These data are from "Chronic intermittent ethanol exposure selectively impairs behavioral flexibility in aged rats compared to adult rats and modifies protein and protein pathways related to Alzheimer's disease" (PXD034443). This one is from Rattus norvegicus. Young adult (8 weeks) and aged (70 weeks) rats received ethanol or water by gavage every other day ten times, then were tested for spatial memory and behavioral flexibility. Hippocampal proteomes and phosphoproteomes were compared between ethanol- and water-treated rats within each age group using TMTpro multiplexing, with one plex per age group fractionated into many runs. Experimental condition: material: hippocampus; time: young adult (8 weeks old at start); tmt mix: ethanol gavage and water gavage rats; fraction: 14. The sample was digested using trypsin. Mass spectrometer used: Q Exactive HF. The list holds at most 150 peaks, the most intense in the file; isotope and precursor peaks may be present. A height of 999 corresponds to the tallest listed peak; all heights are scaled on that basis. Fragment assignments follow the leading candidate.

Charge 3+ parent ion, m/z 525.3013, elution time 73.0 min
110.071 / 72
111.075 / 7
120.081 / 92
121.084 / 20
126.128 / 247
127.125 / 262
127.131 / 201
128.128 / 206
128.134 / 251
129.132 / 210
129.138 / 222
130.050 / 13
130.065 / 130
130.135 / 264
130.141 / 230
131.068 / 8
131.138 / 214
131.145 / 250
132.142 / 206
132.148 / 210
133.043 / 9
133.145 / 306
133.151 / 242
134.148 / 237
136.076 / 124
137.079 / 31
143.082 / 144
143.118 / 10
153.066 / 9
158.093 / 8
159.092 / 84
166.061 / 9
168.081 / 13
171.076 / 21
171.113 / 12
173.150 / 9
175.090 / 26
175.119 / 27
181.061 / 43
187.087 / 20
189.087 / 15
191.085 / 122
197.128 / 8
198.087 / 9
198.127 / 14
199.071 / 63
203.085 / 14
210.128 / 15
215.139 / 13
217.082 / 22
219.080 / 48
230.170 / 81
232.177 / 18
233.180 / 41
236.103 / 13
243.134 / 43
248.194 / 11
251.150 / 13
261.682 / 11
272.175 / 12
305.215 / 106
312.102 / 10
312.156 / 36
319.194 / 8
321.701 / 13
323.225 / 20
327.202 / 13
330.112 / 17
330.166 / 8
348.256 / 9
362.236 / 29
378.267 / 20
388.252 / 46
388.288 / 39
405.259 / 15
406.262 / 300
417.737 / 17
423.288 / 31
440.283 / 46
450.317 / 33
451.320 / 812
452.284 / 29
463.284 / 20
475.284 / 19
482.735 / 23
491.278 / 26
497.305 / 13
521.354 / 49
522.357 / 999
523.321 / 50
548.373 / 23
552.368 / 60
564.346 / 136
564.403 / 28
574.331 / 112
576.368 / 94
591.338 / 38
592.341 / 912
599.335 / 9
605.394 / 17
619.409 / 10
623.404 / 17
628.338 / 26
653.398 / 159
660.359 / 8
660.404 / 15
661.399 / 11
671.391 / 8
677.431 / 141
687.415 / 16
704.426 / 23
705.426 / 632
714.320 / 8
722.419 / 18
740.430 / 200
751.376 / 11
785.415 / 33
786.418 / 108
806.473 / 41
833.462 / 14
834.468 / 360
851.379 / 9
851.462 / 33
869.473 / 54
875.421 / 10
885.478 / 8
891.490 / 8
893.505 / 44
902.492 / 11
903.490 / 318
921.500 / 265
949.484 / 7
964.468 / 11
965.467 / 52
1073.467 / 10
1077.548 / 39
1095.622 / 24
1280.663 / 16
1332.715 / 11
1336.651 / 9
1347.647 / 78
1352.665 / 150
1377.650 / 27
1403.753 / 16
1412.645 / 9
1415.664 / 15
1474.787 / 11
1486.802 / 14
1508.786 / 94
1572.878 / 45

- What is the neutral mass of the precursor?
  1572.882 Da, obtained as 3 × (m/z − 1.00728).

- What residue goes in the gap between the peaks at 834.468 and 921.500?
  The match is serine (S): gap 87.032, residue mass 87.032.

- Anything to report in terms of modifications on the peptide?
  Yes, it has a TMTpro tag on the N-terminus and a TMTpro tag on K8.

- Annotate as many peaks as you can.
  126.128: tag reporter
127.125: tag reporter
127.131: tag reporter
128.128: tag reporter
128.134: tag reporter
129.132: tag reporter
129.138: tag reporter
130.135: tag reporter
130.141: tag reporter
131.138: tag reporter
131.145: tag reporter
132.142: tag reporter
132.148: tag reporter
133.145: tag reporter
133.151: tag reporter
134.148: tag reporter
159.092: immonium W
175.090: MA-CO internal
189.087: ES-CO internal
191.085: SM-CO internal
199.071: ES-H2O internal
203.085: MA internal
215.139: LE-CO internal
217.082: ES internal
219.080: SM internal
243.134: LE internal
261.682: y(2)++
305.215: cleaved tag
312.156: LES-H2O internal
327.202: y(3)++
330.166: LES internal
378.267: a(1)
406.262: b(1)
451.320: y(1)
522.357: y(2)
564.346: a(2)
574.331: b(2)-H2O
592.341: b(2)
653.398: y(3)
677.431: a(3)
687.415: b(3)-H2O
705.426: b(3)
722.419: y(4)-H2O
740.430: y(4)
806.473: a(4)
834.468: b(4)
851.462: y(5)-H2O
869.473: y(5)
893.505: a(5)
903.490: b(5)-H2O
921.500: b(5)

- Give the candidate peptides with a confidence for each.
  (+304.21)-TWLESMAK(+304.21)
Estimated confidence: 0.99
Runners-up: -